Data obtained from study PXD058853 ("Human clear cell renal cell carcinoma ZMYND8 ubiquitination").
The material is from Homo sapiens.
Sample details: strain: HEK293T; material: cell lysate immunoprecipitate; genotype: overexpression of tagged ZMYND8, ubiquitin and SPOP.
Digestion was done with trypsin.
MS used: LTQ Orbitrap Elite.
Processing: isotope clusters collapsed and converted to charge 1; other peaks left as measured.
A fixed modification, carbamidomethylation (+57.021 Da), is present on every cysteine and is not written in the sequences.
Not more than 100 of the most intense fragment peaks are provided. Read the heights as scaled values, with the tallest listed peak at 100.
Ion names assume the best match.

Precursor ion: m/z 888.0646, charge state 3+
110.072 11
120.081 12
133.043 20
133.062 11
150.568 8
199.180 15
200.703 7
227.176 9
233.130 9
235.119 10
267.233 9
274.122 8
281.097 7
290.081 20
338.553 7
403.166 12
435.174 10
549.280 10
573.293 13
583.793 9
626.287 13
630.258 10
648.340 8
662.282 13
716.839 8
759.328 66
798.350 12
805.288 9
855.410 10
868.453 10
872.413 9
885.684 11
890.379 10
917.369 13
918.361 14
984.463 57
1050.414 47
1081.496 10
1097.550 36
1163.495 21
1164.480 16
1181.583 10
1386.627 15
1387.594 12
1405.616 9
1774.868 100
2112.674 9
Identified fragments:
  662.282 y5
  759.328 y6
  890.379 y7
  1050.414 y8
  1163.495 y9
  1405.616 y11
  227.176 b2
  855.410 b7
  984.463 b8
  1097.550 b9
  1386.627 b11
  1387.594 y11-H2O
  199.180 a2
  235.119 int. PH
  274.122 int. LC
  290.081 int. CE
  403.166 int. ELC
  110.072 immonium H
  133.043 immonium C(cam)
Top candidate: LLQEQDQELCEILCMPHYDID [0.99]
Chemical formula: C113H176N28O40S3 | Share of listed intensity explained: 52% | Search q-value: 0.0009 | Specificity: one end was not made by the enzyme